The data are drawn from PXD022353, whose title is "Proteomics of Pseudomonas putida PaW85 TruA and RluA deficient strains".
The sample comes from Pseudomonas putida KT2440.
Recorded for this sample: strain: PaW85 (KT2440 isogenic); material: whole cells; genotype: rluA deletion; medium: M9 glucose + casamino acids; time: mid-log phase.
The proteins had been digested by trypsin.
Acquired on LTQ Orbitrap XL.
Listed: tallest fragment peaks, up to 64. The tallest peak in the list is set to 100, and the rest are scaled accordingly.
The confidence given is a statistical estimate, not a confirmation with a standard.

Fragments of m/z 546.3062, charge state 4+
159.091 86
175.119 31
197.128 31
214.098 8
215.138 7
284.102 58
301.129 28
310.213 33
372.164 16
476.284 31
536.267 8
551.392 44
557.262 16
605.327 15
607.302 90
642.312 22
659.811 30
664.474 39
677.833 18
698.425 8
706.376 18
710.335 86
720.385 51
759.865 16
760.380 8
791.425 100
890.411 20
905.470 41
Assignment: KLPVILVTGDQKDDWWLR
How sure: 90%
Modifications: none | Chemical formula: C102H160N26O27 | Matched intensity: 40% | Backbone bonds with an ion: 6 of 17 | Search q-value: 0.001 | From protein: PIN like domain-containing protein (PP_3067, Q88ID2) | Location: 240-257 | Precursor neutral mass: 2181.196 Da | Residues the ladder does not order: K1-I5, G9-K12, D13-L17
Peak assignments: y1 (175.119), y6 (890.411), y10++ (659.811), y11++ (710.335), y12++ (759.865), b5 (551.392), b6 (664.474), int. LPV (310.213), imm. W (159.091)